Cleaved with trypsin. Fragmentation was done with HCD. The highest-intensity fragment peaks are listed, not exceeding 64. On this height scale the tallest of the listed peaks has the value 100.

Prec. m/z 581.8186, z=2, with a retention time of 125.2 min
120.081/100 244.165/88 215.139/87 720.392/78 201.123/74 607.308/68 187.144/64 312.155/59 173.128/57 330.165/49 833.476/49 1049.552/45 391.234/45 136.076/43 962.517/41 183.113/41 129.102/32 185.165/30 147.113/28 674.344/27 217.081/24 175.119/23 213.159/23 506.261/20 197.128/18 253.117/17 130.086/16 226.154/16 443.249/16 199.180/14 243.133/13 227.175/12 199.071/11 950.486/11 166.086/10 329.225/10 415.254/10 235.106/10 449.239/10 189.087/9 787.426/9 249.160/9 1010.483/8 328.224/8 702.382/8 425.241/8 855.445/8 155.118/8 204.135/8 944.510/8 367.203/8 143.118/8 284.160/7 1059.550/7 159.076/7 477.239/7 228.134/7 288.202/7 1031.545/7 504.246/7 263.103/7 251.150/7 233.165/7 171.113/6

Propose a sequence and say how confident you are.
1. LSQ[Deamidated]ILTDFPK (confidence 0.99)

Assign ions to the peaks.
* 120.081 = imm. F
* 129.102 = y1-H2O
* 130.086 = y1-NH3
* 147.113 = y1
* 173.128 = a2
* 183.113 = b2-H2O
* 187.144 = internal LT-CO
* 189.087 = internal SQ[Deamidated]-CO
* 197.128 = internal LT-H2O
* 199.071 = internal SQ[Deamidated]-H2O
* 199.180 = internal IL-CO
* 201.123 = b2
* 215.139 = internal LT
* 217.081 = internal SQ[Deamidated]
* 226.154 = y2-H2O
* 227.175 = internal IL
* 235.106 = internal DF-CO
* 243.133 = internal Q[Deamidated]I
* 244.165 = y2
* 263.103 = internal DF
* 312.155 = b3-H2O
* 328.224 = internal ILT
* 330.165 = b3
* 391.234 = y3
* 415.254 = a4
* 425.241 = b4-H2O
* 443.249 = b4
* 506.261 = y4
* 607.308 = y5
* 702.382 = y6-H2O
* 720.392 = y6
* 833.476 = y7
* 944.510 = y8-H2O
* 962.517 = y8
* 1031.545 = y9-H2O
* 1049.552 = y9

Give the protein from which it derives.
GTP-binding protein 4 (GTPBP4, Q9BZE4), residues 62 to 71.

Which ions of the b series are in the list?
b2, b3 and b4.